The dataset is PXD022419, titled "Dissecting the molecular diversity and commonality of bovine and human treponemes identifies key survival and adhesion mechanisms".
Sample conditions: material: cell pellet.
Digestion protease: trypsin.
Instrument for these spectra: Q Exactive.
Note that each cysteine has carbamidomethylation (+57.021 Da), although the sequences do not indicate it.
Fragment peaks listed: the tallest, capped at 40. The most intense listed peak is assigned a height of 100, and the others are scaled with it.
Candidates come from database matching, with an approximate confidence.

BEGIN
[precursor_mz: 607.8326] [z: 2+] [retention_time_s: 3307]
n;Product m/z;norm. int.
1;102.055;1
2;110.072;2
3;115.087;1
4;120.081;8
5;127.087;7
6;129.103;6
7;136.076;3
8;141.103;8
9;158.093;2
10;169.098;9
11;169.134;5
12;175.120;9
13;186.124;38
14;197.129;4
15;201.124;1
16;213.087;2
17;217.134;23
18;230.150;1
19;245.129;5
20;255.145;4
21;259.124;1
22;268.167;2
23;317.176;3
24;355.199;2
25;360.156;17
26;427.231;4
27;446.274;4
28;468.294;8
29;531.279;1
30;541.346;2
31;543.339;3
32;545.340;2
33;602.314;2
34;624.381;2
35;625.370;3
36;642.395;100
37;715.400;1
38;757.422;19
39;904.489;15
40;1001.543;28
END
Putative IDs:
1. NVPFDPVASLR | 99%
Monoisotopic mass: 1213.6455 Da; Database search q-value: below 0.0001; Protein: Uridylate kinase (HMPREF9195_01489, A0AA87NPX6); Residues: 184-194; Observed mass: 1213.651 Da
Fragment annotation: {"642.395": "y6", "186.124": "a2", "1001.543": "y9", "217.134": "int PF-CO", "757.422": "y7", "360.156": "int PFD", "904.489": "y8", "175.120": "y1", "120.081": "imm. F", "169.134": "int VP-CO", "245.129": "int PF", "446.274": "y4", "197.129": "int VP", "625.370": "y6-NH3", "268.167": "int PVA", "355.199": "int PVAS", "624.381": "y6-H2O", "158.093": "y1-NH3", "545.340": "y5", "213.087": "int DP", "201.124": "int SL"}